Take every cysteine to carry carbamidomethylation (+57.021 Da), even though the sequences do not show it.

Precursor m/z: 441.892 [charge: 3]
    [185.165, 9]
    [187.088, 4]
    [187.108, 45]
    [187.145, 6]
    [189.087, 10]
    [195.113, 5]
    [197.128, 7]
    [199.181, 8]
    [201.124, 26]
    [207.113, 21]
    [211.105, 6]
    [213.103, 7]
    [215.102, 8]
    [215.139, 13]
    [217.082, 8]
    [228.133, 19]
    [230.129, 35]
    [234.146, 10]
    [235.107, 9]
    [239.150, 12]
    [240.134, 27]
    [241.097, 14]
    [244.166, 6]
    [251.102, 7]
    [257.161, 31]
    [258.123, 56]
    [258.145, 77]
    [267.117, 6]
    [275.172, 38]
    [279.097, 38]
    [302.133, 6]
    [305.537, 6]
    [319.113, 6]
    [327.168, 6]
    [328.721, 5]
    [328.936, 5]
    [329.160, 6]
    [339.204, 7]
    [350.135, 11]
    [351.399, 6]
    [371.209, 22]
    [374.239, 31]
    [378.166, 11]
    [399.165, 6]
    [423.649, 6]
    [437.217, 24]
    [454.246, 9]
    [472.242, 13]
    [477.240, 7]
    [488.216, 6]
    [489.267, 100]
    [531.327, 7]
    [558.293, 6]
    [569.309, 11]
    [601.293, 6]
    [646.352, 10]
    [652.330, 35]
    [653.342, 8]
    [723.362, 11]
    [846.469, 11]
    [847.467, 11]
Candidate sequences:
#1 WALTEAYDVQK: 99%
Cleavages seen: 7 of 10
Source protein: Paraflagellar rod protein 2C (LMXM_16_1430, E9AQV6)
Neutral mass: 1322.654 Da
Order not fixed by the main ion series: W1-A2, T4-E5, Q10-K11
Identified fragments: y2 at 275.172; y3 at 374.239; y4 at 489.267; y5 at 652.330; y6 at 723.362; b2 at 258.123; b3 at 371.209; b5 at 601.293; y2-H2O at 257.161; y2-NH3 at 258.145; y4-NH3 at 472.242; b4-H2O at 454.246; a2 at 230.129; int(DV-CO) at 187.108; int(LT-CO) at 187.145; int(LT-H2O) at 197.128; int(AY-CO) at 207.113; int(DV) at 215.102; int(LT) at 215.139; int(VQ) at 228.133; int(AY) at 235.107; int(YD-CO) at 251.102; int(YD) at 279.097; int(TEA) at 302.133; int(AYD) at 350.135; int(YDV) at 378.166

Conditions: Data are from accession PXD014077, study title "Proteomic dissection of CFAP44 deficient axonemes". Sample organism: Leishmania mexicana MHOM/GT/2001/U1103. Conditions of this sample: strain: MHOM/GT/2001/U1103 Cas9 T7; material: flagellar skeletons (axonemes) of promastigotes; genotype: parental (Cas9 T7); extract: detergent- and salt-insoluble flagellar skeleton fraction. The digest was prepared with trypsin. For these measurements the instrument was Q Exactive and fragmentation was done by HCD.